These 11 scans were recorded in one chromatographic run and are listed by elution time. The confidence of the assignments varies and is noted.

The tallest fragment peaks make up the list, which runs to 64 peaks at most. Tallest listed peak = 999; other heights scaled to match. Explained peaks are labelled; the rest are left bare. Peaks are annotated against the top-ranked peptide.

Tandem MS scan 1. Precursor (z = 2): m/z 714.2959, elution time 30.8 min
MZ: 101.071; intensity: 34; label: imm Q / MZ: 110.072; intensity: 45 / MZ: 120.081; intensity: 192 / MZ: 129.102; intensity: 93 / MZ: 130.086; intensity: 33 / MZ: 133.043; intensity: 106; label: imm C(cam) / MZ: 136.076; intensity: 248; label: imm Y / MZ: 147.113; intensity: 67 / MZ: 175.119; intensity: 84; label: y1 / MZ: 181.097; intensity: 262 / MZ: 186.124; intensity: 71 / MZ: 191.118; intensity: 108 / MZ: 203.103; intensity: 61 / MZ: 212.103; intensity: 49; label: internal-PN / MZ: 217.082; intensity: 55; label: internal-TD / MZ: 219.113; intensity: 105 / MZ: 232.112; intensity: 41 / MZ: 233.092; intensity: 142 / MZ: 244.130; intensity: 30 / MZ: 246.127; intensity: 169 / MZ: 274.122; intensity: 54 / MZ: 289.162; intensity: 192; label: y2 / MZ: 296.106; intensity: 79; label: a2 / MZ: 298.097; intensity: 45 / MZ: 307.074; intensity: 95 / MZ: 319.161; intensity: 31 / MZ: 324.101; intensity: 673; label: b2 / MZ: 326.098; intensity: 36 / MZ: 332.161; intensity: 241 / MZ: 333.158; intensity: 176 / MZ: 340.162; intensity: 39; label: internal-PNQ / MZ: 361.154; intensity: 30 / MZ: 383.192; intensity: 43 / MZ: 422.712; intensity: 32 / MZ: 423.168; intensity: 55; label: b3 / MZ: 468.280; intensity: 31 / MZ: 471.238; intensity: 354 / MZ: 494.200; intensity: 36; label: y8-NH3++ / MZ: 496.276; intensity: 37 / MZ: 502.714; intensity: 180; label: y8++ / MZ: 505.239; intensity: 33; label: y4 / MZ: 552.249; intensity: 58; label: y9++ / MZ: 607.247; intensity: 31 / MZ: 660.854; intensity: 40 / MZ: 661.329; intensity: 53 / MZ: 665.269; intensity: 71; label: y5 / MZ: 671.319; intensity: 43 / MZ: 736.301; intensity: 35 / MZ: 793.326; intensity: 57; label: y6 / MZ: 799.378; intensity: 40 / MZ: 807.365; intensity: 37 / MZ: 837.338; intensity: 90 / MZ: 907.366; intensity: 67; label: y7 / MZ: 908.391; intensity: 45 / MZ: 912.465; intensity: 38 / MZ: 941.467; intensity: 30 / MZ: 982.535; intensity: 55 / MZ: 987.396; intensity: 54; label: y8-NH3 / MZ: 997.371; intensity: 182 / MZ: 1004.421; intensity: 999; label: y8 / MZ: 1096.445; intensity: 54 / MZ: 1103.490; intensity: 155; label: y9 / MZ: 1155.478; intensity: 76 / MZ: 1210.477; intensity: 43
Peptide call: YC(+57.02)VPNQC(+57.02)TDNR via the M+1 peak (prob. 99%)

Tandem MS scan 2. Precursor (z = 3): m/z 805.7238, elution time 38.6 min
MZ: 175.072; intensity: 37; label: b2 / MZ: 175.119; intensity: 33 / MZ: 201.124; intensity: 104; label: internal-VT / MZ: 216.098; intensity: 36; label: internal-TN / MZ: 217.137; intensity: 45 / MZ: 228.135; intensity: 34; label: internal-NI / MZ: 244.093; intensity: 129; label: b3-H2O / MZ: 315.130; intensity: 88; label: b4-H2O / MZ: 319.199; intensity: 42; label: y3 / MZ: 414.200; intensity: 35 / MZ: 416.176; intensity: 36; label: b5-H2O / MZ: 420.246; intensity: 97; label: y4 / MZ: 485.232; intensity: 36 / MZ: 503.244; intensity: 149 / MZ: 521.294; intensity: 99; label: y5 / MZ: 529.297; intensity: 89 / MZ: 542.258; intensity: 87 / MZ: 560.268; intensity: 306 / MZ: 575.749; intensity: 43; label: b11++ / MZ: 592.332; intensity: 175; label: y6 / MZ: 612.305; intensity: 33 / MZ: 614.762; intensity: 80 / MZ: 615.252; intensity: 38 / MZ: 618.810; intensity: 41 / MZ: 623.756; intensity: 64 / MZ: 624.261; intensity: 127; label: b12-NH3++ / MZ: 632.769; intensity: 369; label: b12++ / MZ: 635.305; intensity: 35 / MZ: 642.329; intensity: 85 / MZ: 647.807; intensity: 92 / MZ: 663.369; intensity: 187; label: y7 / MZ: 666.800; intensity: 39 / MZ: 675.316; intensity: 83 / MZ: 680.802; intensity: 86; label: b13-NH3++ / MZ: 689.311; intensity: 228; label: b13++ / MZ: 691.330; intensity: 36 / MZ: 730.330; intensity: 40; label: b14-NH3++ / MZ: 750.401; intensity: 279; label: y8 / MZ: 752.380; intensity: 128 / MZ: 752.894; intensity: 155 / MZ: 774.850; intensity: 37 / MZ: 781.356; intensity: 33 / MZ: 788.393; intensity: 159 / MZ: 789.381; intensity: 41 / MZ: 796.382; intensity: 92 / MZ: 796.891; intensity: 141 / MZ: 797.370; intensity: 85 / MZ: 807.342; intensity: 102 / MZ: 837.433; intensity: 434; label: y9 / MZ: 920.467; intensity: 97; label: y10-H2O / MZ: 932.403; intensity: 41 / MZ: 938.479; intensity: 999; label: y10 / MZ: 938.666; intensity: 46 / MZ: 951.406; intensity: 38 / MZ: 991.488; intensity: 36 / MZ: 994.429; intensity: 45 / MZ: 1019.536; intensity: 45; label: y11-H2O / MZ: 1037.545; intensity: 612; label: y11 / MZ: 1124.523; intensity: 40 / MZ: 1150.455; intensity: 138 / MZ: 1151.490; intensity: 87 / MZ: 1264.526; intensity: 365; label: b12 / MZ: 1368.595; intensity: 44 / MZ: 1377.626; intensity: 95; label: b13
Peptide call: SSSATTNKEDENIVTSSAATTATK via the M+1 peak (prob. 99%)

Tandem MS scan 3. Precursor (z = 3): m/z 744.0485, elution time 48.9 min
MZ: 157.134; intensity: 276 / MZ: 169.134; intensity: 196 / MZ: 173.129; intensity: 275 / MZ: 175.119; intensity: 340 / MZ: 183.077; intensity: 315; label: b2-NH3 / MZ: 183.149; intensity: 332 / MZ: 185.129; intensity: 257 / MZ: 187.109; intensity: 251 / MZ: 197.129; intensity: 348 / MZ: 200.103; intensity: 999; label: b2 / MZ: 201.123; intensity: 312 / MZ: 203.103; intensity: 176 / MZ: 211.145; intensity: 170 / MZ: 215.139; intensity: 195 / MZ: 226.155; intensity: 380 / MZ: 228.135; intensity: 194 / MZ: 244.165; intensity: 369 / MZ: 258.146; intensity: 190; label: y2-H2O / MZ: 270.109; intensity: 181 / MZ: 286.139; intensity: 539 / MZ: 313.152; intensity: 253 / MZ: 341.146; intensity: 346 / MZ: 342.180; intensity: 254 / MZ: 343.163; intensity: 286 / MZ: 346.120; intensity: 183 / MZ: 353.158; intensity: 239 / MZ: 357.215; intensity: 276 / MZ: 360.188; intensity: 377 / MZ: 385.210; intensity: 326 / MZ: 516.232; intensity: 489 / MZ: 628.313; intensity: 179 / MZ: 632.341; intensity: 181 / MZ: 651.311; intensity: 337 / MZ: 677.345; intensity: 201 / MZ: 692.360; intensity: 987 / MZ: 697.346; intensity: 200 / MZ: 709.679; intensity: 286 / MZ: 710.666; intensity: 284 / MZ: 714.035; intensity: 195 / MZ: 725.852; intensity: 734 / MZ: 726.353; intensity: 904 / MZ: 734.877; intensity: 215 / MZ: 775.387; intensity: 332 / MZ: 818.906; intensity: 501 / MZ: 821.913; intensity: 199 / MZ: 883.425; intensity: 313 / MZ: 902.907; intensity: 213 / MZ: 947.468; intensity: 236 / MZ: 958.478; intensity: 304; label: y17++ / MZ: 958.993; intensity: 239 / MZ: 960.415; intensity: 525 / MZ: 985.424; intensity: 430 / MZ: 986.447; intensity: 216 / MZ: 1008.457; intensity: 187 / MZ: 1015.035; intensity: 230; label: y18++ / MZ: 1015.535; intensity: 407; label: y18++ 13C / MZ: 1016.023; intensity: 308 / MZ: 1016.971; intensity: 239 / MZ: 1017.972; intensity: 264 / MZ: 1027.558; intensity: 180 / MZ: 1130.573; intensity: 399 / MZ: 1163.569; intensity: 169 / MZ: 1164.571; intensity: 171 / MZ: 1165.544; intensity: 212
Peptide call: AQIDELKYGASNHNALVQEK via the M+2 peak (prob. 45%)

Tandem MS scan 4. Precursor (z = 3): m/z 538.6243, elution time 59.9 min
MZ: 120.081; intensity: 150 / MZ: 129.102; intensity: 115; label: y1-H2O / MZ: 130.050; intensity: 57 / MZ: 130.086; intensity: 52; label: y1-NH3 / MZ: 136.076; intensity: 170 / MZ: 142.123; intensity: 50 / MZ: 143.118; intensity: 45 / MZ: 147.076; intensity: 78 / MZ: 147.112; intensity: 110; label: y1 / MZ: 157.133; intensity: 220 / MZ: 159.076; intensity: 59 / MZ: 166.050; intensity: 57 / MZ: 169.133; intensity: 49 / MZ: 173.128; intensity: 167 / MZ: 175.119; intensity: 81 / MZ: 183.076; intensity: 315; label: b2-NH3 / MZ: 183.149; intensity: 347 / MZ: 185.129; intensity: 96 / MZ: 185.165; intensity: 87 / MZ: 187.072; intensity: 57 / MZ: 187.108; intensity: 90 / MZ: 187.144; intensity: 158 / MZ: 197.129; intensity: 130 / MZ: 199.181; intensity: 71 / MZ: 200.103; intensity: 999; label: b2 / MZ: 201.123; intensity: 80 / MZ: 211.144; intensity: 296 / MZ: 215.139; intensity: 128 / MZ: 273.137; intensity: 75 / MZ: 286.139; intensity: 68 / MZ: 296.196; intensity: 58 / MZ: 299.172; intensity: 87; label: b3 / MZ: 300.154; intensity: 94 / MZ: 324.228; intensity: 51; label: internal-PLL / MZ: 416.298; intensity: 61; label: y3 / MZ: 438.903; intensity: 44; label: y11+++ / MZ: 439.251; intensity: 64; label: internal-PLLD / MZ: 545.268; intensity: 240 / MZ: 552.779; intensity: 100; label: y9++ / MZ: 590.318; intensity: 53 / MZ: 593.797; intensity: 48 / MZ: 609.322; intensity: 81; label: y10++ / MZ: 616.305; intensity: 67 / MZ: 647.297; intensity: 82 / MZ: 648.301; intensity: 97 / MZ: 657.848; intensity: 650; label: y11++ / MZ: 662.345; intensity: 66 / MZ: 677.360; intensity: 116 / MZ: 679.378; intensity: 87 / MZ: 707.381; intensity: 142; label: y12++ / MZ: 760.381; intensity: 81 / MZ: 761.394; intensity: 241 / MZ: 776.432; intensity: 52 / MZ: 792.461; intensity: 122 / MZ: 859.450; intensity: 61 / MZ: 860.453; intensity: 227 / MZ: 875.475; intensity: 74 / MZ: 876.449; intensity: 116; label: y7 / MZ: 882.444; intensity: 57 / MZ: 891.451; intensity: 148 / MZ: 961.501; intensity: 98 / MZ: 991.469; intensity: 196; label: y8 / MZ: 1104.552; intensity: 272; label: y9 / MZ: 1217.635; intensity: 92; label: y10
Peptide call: AQVPLLDDSEELRK via the M+1 peak (prob. 99%)

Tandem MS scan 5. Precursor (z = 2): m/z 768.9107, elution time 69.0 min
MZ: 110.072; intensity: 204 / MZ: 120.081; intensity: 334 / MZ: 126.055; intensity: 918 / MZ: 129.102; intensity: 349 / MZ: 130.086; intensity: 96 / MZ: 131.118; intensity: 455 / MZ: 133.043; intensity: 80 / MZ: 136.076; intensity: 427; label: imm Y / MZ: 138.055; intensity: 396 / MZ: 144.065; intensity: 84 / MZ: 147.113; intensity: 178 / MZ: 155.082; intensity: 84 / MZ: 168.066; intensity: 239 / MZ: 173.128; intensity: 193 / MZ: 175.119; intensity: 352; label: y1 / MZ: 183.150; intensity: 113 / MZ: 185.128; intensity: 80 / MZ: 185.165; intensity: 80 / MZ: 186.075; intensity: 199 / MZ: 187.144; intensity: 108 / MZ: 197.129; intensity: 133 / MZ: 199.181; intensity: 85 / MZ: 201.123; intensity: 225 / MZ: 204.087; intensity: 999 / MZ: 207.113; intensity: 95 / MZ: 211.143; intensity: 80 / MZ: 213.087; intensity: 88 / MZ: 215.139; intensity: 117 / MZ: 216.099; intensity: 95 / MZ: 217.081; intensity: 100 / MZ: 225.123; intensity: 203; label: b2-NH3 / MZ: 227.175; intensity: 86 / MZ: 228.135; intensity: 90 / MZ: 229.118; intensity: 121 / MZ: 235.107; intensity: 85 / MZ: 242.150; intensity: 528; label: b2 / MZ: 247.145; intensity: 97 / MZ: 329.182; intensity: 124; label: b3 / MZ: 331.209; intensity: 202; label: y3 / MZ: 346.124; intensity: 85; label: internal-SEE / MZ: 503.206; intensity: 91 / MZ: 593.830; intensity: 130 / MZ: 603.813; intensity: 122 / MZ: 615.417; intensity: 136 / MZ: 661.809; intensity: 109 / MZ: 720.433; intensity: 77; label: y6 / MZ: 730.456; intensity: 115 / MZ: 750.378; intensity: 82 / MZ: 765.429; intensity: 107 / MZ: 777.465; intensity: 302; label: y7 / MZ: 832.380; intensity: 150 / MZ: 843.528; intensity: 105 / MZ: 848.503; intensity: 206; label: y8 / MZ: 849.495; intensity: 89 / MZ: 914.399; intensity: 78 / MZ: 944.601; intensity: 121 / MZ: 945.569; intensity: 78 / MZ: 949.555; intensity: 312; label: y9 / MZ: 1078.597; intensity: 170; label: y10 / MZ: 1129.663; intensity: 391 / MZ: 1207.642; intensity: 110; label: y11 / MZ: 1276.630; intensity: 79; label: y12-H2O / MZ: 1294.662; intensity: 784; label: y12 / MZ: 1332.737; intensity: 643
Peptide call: LQSEETAGYLIGVR via the M+1 peak (prob. 99%)

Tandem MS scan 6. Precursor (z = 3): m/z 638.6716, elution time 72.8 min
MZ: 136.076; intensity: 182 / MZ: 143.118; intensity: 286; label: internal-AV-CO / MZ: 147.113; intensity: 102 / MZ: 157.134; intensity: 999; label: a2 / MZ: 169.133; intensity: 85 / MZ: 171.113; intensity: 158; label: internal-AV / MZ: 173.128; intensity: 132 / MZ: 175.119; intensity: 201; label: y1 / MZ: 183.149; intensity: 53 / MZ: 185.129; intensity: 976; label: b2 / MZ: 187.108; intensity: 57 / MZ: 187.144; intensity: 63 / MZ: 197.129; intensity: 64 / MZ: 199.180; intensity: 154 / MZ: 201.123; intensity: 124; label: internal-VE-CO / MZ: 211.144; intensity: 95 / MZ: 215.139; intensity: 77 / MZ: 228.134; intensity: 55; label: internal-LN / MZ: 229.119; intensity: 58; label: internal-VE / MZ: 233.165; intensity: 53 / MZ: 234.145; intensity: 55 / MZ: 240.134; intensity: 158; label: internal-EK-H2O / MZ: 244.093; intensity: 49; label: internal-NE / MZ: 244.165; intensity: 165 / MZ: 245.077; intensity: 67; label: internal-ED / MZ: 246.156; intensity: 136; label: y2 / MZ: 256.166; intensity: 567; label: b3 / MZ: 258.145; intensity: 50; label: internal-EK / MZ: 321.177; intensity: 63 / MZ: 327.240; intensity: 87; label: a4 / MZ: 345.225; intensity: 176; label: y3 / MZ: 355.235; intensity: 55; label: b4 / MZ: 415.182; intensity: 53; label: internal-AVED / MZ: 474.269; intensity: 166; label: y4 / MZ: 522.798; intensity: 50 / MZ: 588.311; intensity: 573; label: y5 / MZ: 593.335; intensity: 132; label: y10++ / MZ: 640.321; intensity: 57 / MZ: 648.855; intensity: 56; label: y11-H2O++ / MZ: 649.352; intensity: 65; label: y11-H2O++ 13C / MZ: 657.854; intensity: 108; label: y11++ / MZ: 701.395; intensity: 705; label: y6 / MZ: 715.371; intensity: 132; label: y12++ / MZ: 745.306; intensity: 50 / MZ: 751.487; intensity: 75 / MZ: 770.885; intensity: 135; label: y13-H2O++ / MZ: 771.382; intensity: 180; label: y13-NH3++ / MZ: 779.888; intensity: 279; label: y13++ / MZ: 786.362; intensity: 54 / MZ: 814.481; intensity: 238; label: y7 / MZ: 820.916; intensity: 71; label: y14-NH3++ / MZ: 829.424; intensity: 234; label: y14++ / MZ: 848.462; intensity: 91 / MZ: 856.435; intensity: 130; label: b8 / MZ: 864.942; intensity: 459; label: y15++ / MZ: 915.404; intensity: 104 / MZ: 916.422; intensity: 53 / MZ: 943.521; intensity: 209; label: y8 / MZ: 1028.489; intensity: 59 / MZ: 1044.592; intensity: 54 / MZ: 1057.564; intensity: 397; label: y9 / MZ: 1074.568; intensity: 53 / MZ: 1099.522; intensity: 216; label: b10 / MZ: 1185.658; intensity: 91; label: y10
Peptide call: ALAVEDEKNEILNEVAR via the M+1 peak (prob. 99%)

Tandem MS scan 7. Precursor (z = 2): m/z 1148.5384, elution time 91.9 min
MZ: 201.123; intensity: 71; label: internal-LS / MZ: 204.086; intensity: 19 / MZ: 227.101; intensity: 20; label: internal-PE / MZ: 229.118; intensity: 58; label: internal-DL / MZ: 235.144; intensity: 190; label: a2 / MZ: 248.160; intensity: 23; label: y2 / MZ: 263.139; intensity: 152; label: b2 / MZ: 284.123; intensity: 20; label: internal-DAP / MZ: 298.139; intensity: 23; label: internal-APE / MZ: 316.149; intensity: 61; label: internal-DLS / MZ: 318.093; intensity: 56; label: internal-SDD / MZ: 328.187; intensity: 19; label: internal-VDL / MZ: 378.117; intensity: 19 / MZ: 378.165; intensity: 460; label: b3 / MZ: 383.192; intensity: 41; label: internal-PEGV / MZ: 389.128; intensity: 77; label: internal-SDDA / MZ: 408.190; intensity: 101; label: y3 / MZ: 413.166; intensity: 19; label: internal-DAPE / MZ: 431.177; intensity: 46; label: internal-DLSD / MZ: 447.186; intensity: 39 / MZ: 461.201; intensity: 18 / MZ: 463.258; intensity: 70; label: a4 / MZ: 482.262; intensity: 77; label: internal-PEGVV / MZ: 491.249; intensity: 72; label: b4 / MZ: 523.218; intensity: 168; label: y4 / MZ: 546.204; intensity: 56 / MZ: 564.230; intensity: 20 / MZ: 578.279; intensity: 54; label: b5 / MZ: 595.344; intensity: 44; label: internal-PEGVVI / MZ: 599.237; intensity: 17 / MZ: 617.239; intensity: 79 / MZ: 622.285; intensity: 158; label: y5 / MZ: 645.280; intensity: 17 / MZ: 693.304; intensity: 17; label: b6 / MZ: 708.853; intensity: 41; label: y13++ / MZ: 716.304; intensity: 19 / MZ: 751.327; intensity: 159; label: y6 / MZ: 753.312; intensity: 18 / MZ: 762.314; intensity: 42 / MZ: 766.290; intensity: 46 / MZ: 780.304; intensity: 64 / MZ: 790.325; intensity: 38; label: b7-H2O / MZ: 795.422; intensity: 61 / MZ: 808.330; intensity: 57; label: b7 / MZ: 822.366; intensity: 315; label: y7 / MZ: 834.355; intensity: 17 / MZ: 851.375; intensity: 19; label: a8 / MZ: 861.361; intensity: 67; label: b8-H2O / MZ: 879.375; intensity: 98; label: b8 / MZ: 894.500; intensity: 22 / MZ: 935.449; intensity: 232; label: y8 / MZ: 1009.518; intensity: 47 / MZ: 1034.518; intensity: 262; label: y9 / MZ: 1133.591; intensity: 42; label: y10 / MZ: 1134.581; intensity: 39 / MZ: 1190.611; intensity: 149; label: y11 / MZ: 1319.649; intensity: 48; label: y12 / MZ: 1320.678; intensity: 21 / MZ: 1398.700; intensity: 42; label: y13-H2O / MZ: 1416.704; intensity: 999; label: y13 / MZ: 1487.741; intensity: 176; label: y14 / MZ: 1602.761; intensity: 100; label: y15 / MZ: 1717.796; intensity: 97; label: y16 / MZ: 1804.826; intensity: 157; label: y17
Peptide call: YVDLSDDAPEGVVIAEVDC(+57.02)TK via the M+1 peak (prob. 99%)

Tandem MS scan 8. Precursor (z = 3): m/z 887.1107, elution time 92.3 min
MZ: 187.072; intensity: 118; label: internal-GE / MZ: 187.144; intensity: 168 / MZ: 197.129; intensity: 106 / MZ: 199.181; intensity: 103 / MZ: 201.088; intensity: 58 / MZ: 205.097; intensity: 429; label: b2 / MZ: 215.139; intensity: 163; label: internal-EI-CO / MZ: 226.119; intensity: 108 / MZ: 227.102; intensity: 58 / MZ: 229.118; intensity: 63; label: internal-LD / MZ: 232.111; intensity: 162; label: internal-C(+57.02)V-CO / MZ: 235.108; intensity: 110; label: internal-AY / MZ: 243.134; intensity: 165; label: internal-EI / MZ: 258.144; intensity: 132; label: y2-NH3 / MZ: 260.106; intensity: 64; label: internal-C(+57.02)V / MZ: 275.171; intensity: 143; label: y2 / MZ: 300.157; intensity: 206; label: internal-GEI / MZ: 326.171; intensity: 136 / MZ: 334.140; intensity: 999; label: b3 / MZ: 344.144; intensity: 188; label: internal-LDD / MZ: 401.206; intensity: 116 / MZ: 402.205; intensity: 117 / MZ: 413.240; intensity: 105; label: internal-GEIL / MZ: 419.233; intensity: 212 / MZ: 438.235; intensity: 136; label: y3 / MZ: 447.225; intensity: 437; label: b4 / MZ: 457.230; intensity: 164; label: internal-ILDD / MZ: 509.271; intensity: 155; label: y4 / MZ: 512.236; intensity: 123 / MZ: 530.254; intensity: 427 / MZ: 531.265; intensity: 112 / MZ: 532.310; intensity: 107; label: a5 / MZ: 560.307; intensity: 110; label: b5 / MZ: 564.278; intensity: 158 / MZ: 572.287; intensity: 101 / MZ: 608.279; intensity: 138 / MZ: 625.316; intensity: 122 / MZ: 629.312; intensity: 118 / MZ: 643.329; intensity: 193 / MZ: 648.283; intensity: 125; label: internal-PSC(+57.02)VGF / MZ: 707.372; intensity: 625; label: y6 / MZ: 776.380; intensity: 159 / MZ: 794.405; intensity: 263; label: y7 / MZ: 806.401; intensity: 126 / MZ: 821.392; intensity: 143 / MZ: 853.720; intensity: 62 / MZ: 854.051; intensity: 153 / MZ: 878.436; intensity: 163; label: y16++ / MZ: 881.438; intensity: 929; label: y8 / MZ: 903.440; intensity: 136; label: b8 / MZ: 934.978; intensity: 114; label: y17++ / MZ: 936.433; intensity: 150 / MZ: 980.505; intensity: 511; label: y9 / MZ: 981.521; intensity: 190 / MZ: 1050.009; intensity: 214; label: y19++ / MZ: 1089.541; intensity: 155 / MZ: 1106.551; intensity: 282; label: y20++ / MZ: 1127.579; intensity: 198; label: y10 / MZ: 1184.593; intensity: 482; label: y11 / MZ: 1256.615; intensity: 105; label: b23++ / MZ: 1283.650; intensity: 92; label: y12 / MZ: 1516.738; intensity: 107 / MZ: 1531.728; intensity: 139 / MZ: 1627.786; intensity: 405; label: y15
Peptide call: FGEILDDLKPSC(+57.02)VGFVSSPTAYQK via the M+1 peak (prob. 99%)

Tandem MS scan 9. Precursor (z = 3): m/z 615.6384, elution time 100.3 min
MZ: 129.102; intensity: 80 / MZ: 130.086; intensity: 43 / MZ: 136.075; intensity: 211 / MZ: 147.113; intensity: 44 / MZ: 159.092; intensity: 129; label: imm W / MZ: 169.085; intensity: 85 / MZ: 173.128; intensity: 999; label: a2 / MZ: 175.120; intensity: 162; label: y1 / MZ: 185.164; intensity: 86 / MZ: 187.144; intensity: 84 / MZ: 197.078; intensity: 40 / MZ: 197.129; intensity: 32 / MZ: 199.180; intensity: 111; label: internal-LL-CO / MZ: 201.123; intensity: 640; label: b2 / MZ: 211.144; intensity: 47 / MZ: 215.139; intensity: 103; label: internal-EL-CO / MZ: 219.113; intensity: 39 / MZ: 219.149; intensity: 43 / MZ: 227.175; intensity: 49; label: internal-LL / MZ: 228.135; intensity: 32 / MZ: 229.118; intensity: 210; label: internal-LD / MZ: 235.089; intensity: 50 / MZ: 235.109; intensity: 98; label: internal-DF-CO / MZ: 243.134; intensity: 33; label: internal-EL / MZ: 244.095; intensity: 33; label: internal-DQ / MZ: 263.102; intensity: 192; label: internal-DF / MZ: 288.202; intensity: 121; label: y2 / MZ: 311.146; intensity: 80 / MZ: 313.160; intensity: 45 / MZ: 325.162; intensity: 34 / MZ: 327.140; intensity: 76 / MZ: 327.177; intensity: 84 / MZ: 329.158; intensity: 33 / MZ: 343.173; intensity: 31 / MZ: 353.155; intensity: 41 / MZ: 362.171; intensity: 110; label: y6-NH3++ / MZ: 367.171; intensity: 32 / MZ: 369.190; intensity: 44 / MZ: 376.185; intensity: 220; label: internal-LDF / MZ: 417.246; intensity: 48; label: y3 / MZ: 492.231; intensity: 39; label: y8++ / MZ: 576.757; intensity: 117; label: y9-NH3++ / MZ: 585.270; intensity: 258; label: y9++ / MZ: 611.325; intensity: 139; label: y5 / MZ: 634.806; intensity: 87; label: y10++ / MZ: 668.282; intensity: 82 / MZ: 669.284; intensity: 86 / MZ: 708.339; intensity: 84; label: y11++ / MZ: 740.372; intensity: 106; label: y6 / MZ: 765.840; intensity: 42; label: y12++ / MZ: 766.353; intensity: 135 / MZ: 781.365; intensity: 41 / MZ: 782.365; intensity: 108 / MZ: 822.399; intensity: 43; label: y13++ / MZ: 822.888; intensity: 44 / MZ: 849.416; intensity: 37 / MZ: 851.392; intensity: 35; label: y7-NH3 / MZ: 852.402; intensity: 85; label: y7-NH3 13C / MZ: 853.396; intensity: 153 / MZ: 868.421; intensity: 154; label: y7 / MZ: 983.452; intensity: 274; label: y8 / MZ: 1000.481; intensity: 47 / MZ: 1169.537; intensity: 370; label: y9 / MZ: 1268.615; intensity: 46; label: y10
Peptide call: SLLDFVWDQEGHELR via the M+1 peak (prob. 99%)

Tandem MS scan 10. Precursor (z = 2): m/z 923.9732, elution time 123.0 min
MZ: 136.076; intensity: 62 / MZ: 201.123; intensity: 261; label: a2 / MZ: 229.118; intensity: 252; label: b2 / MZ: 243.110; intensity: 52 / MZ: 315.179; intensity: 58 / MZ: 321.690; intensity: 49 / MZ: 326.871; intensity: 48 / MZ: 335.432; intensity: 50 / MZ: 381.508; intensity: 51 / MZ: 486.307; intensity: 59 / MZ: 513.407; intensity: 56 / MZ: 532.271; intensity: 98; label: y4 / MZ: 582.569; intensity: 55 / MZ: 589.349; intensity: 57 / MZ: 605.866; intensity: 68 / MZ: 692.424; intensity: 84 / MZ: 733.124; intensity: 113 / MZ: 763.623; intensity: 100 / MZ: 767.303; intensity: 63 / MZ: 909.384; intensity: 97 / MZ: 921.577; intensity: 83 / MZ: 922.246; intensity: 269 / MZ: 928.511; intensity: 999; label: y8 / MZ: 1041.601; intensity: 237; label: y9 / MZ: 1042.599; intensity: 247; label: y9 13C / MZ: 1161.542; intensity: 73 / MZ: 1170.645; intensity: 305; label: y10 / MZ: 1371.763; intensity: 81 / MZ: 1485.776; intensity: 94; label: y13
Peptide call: DLMDSLELPSVLDLER via the M+2 peak (prob. 90%)

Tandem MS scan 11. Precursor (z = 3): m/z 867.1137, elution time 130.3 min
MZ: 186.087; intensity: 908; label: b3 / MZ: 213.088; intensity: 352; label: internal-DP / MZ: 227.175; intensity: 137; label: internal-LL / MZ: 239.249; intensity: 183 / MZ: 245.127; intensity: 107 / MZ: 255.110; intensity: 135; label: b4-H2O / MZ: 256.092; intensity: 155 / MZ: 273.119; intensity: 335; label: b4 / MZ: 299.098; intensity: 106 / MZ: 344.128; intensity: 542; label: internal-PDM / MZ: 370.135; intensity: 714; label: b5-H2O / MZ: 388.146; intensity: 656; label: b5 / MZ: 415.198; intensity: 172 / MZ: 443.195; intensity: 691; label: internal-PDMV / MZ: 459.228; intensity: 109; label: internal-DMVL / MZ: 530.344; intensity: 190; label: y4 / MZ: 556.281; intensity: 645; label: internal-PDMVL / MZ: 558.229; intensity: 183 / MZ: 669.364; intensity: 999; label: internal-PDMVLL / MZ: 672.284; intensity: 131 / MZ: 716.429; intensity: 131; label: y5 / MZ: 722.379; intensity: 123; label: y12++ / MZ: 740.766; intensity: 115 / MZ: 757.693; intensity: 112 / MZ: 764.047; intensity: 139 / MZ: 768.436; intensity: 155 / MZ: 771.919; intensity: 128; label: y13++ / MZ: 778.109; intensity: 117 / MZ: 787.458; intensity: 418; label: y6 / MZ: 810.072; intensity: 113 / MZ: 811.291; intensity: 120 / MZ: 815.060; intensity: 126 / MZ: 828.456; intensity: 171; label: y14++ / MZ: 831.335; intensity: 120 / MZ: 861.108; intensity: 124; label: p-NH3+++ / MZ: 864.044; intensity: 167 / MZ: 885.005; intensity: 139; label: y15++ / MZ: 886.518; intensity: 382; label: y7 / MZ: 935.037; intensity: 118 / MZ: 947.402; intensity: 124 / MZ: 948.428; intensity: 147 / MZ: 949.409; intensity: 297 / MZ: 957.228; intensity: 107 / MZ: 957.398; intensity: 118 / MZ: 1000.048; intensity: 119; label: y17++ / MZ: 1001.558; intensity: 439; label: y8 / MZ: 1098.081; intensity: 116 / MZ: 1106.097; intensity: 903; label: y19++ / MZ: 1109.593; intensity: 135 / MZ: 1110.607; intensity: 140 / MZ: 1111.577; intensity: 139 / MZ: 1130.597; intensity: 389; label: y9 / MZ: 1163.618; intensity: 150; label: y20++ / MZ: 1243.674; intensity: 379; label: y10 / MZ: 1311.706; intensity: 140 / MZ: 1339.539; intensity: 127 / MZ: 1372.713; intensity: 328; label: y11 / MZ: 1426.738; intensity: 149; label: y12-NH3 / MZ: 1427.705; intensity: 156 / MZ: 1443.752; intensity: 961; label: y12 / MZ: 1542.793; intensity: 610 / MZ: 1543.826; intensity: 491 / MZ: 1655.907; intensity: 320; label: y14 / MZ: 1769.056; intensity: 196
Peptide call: GGASDPDMVLLVAEIEDVAWRIKN via the M+1 peak (prob. 99%)

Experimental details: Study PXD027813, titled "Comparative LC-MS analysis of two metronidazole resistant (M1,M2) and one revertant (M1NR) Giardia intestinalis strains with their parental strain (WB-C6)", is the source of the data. The origin of the sample is Giardia lamblia ATCC 50803. The sample was digested using trypsin. The mass spectrometer used was Q Exactive Plus, with HCD as the fragmentation method.